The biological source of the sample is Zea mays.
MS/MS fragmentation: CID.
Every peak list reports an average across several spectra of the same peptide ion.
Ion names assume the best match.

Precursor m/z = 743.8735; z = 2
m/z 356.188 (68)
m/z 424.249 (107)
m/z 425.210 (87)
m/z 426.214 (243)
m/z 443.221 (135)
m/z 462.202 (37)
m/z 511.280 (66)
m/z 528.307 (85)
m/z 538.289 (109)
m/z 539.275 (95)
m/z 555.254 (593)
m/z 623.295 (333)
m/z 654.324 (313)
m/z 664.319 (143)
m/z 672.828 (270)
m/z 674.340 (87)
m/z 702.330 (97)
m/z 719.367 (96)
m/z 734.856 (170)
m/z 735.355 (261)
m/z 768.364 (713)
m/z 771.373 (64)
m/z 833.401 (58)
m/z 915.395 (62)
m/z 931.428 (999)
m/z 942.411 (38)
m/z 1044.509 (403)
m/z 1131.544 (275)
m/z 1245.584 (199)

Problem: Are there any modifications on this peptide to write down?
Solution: No modifications to list.

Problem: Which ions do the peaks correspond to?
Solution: y4 = 426.214; y5 = 555.254; y6 = 654.324; y7 = 768.364; y8 = 931.428; y9 = 1044.509; y10 = 1131.544; y11 = 1245.584; y11^2+ = 623.295; y12^2+ = 672.828; b4 = 356.188; b5 = 443.221; b7 = 719.367; b8 = 833.401; y12-NH3^2+ = 664.319; b5-H2O = 425.210; b6-H2O = 538.289; b6-NH3 = 539.275; b7-NH3 = 702.330; precursor-H2O^2+ = 734.856; precursor-NH3^2+ = 735.355

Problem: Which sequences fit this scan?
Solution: AAVNSLYNVEGGHR
Confidence in the match: 0.99
Other possibilities: none

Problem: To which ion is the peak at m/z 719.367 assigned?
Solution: The signal at m/z 719.367 is annotated b7: the first 7 residues (AAVNSLY), charge 1+.

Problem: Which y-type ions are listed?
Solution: y4, y5, y6, y7, y8, y9, y10, y11 and y12.

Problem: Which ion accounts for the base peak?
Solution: That's y8 at m/z 931.428, in other words the last 8 residues (YNVEGGHR), charge 1+.

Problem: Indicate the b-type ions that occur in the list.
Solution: b4, b5, b7 and b8.